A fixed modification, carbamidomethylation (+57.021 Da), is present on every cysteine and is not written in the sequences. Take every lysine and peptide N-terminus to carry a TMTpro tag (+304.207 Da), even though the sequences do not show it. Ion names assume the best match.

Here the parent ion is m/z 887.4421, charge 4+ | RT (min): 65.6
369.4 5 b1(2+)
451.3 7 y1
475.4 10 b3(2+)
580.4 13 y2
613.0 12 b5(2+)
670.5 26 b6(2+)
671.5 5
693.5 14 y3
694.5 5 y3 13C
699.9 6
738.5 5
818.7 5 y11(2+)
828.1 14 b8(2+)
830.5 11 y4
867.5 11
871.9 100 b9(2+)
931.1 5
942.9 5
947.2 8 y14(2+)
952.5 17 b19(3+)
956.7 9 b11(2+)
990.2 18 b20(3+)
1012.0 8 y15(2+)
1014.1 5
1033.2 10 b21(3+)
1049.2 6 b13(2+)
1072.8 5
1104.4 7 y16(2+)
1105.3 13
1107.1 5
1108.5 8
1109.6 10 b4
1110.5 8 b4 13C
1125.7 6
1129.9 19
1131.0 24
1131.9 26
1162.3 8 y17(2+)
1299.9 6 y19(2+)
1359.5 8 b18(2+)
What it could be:
1. KPDCDDWESGLNAM[+15.9949]ECALHLEK: firm
Chemical formula: C133[13C]21H243N33[15N]6O49S3
Calculated monoisotopic mass: 3545.7411 Da
Error: -0.5 ppm
Matched intensity: 70%
Bond coverage: 14 of 21
Source protein: Ferritin heavy chain (FTH1, P02794)
Position in protein: 88-109
Taxon: Homo sapiens
Stretches of unproven order: P2-D3, G10-L11, N12-A13, M14-L18

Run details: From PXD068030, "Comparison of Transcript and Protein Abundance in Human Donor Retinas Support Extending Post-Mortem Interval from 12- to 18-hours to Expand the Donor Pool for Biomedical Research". The origin of the sample is Homo sapiens. The sample: material: retina (macular punch inferior to fovea); mixed in multiplex: post-mortem interval 12 h and 18 h, 7 donors; fraction: high pH fraction 27% acetonitrile. Proteolysis was carried out with trypsin. Note that the data were acquired on Orbitrap Eclipse with CID fragmentation. Fragment m/z values are accurate only to about 0.5.